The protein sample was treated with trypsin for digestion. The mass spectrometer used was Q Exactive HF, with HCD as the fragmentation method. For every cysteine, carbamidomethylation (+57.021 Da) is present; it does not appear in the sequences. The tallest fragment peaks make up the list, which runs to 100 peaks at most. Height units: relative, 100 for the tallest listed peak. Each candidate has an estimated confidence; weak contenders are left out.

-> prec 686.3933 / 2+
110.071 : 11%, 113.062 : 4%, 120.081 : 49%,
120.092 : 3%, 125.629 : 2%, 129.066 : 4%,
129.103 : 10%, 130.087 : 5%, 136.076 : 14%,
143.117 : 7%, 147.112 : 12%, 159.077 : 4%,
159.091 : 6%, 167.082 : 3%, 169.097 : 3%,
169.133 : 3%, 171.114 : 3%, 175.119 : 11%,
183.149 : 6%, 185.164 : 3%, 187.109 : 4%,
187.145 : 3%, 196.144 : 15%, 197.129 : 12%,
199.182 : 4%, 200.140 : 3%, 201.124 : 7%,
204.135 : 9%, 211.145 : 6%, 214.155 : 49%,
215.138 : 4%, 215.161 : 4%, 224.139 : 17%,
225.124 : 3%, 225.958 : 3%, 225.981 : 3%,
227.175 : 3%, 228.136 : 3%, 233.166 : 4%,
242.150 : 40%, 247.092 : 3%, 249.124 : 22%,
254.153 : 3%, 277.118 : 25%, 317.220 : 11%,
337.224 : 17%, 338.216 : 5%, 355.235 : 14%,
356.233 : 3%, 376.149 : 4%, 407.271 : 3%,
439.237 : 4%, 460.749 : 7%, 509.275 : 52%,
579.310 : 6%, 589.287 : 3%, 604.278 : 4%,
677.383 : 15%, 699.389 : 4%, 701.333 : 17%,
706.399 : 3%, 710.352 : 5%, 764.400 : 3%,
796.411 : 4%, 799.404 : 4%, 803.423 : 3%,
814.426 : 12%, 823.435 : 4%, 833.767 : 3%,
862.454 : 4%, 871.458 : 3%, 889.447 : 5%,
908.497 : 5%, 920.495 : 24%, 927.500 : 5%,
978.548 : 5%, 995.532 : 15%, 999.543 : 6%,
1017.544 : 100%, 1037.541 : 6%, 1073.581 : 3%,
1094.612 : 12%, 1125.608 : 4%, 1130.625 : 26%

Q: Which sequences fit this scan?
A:
1. QILPPLMFDIGK (prob. 90%)

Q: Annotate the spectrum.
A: 120.081 is F immonium, 129.103 is y1-H2O, 130.087 is y1-NH3, 143.117 is internal IG-CO, 147.112 is y1, 171.114 is internal IG, 183.149 is internal LP-CO, 187.109 is y2-NH3, 199.182 is internal IL-CO, 204.135 is y2, 211.145 is internal LP, 214.155 is a2, 224.139 is b2-H2O, 225.124 is b2-NH3, 227.175 is internal IL, 242.150 is b2, 317.220 is y3, 337.224 is b3-H2O, 355.235 is b3, 439.237 is internal PPLM, 460.749 is y8++, 509.275 is y9++, 579.310 is y5, 604.278 is internal PLMFD, 677.383 is p-H2O++, 701.333 is internal PPLMFD, 710.352 is y6, 823.435 is y7, 920.495 is y8, 999.543 is y9-H2O, 1017.544 is y9, 1037.541 is b9-H2O, 1130.625 is y10

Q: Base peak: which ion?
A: The signal at m/z 1017.544 is annotated y9: the last 9 residues (PPLMFDIGK), charge 1+.